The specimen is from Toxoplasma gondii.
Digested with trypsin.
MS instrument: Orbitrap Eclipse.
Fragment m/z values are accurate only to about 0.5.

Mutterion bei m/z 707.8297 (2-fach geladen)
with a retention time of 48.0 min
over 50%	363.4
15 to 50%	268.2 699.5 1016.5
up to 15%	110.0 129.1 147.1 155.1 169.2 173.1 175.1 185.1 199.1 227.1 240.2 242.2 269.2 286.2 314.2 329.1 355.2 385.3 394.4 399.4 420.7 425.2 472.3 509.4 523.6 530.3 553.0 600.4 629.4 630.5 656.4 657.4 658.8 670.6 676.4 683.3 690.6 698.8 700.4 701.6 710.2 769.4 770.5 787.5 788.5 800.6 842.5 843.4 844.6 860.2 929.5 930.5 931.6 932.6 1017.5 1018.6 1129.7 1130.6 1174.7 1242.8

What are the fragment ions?
147.1 y1
268.2 b3-H2O
399.4 b4
509.4 y4
630.5 b7
656.4 y5
842.5 y7
929.5 y8
930.5 y8 isotope
1016.5 y9
1017.5 y9 isotope
1129.7 y10
1130.6 y10 isotope
1242.8 y11

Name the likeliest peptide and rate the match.
ATLLSSGEFC[Carbamidomethyl]SDK
Probability: 99%

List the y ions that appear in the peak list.
y1, y4, y5, y7, y8, y9, y10 and y11.

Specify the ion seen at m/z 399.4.
m/z 399.4 corresponds to b4, i.e. the first 4 residues (ATLL), charge 1+.

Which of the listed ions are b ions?
b4 and b7.